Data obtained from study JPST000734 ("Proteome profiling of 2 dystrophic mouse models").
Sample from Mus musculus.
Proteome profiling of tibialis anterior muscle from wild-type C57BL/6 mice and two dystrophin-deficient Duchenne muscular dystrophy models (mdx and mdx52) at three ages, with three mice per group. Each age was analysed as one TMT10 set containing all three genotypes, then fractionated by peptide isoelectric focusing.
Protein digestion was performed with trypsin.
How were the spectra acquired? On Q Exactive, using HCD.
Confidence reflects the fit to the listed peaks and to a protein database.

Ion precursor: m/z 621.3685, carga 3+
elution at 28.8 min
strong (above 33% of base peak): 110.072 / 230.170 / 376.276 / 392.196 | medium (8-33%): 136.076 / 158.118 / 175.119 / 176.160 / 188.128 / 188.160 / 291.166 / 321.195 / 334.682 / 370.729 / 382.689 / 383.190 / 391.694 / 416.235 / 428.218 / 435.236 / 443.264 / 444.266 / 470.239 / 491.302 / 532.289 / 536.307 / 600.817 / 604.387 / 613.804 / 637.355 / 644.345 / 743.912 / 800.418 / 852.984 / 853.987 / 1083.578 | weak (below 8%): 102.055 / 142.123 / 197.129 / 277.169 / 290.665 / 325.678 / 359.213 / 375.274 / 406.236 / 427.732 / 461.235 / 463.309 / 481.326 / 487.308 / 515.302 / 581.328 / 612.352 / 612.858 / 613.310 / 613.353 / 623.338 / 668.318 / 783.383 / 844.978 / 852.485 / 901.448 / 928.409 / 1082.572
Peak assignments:
* 376.276 = y1
* 491.302 = y2
* 604.387 = y3
* 481.326 = y4^2+
* 416.235 = b2
* 515.302 = b3
* 644.345 = b4
* 901.448 = b6
* 743.912 = b9^2+
* 487.308 = a3
* 102.055 = imm E
* 230.170 = cleaved tag
Shortlist:
1. [TMT6plex]-GEVEQEK[TMT6plex]LDK[TMT6plex], probability 0.99
Mods: a TMT 6/10/11-plex tag on the N-terminus, a TMT 6/10/11-plex tag on K7 and a TMT 6/10/11-plex tag on K10
Chemical formula: C73[13C]12H143N16[15N]3O26
Mass error: +3.8 ppm
Bonds covered: 7 of 9
From protein: Plasma membrane calcium-transporting ATPase 4 (Atp2b4, Q6Q477)
Residues: 737-746
Order taken from the database: G1-E2, Q5-E6